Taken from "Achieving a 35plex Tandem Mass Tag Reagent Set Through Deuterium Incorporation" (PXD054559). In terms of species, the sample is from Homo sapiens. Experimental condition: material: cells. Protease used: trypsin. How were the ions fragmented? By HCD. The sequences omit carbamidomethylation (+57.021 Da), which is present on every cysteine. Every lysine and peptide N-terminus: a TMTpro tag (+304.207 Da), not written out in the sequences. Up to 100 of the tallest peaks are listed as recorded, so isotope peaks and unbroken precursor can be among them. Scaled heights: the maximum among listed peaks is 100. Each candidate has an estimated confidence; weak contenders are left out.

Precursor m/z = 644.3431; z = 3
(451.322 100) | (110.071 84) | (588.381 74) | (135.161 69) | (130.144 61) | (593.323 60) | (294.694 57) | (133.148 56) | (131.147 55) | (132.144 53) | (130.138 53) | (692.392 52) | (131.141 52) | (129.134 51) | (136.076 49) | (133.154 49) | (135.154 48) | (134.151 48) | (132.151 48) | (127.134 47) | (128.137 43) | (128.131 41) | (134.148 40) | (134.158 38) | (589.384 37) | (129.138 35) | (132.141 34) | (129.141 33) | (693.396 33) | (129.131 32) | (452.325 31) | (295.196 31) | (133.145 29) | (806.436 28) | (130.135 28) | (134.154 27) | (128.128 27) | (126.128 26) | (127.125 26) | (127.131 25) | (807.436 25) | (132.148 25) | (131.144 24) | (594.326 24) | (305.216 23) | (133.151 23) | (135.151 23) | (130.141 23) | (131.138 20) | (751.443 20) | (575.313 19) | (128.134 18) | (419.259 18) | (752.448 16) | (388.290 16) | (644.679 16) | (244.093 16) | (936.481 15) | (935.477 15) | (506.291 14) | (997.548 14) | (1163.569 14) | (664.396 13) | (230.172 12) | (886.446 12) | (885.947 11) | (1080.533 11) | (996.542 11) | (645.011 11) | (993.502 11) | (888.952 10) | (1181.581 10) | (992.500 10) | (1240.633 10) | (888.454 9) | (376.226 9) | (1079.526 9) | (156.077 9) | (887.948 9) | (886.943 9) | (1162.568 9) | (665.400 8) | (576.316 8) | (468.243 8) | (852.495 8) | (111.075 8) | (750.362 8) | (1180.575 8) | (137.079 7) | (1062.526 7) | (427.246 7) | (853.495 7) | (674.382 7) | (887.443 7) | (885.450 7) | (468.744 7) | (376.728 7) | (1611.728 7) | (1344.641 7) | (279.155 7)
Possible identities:
#1 NSSVNEGSTYHK | 0.99
Modifications: only the fixed ones
Formula: C70[13C]14H133N19[15N]4O28
Error: +1.7 ppm
Explained intensity: 91%
Backbone bonds with an ion: 11 of 11
Protein match: Protein phosphatase 1 regulatory subunit 12A (PPP1R12A, O14974)
Residues: 540-551
Taxon: Homo sapiens
Neutral mass: 1930.007 Da
Residues whose order the peaks leave open: none
Labelled peaks: 451.322 y1 +K; 588.381 y2 +H; 294.694 y2^2; 751.443 y3 +Y; 376.226 y3^2; 852.495 y4 +T; 996.542 y6 +GS; 419.259 b1 +N; 506.291 b2 +S; 593.323 b3 +S; 692.392 b4 +V; 806.436 b5 +N; 935.477 b6 +E; 992.500 b7 +G; 1079.526 b8 +S; 1180.575 b9 +T; 575.313 b3-18; 674.382 b4-18; 1162.568 b9-18; 664.396 a4; 244.093 internal-NE; 110.071 immonium H; 136.076 immonium Y; 305.216 whole tag; 126.128 tag reporter; 127.125 tag reporter; 127.131 tag reporter; 127.134 tag reporter; 128.128 tag reporter; 128.131 tag reporter; 128.134 tag reporter; 128.137 tag reporter; 129.131 tag reporter; 129.134 tag reporter; 129.138 tag reporter; 129.141 tag reporter; 130.135 tag reporter; 130.138 tag reporter; 130.141 tag reporter; 130.144 tag reporter; 131.138 tag reporter; 131.141 tag reporter; 131.144 tag reporter; 131.147 tag reporter; 132.141 tag reporter; 132.144 tag reporter; 132.148 tag reporter; 132.151 tag reporter; 133.145 tag reporter; 133.148 tag reporter; 133.151 tag reporter; 133.154 tag reporter; 134.148 tag reporter; 134.151 tag reporter; 134.154 tag reporter; 134.158 tag reporter; 135.151 tag reporter; 135.154 tag reporter; 135.161 tag reporter; 111.075 immonium H+i; 137.079 immonium Y+i; 295.196 y2^2+i; 376.728 y3^2+i; 452.325 y1+i; 576.316 b3-18+i; 589.384 y2+i; 594.326 b3+i; 665.400 a4+i; 693.396 b4+i; 752.448 y3+i; 807.436 b5+i; 853.495 y4+i; 936.481 b6+i; 993.502 b7+i; 1080.533 b8+i; 1181.581 b9+i